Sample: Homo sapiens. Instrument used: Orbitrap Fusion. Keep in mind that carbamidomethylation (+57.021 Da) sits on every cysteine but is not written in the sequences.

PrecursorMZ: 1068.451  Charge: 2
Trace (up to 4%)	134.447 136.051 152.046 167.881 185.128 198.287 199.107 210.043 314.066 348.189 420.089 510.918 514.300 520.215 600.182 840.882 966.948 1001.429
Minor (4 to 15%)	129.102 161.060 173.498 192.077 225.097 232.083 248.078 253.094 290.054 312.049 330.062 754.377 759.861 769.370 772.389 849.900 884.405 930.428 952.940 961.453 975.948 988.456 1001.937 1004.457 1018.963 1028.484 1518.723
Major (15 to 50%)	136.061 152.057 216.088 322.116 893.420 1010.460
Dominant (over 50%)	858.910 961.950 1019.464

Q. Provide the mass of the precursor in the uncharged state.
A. It is 2134.887 Da, since (m/z − 1.00728) × 2 gives that value.

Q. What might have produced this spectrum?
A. DHS[+79.9663]PTPSVFNSDEER[+10.0083]YR[+10.0083]
How sure: almost certain

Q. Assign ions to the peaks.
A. y1 at 185.128, y2 at 348.189, y3 at 514.300, y5 at 772.389, y12 at 1518.723, y12++ at 759.861, y14++ at 858.910, b2 at 253.094, b3 at 420.089, y5-H2O at 754.377, y14-H2O++ at 849.900, y15-H3PO4++ at 893.420, y16-H3PO4++ at 961.950, y16-H2O++ at 1001.937, b3-H3PO4 at 322.116, b5-H3PO4 at 520.215, b5-H2O at 600.182, a2 at 225.097, p-H3PO4++ at 1019.464, PT internal at 199.107

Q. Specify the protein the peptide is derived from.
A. Pre-mRNA 3'-end-processing factor FIP1 (FIP1L1, Q6UN15), residues 490 to 506.

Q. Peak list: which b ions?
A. b2 and b3.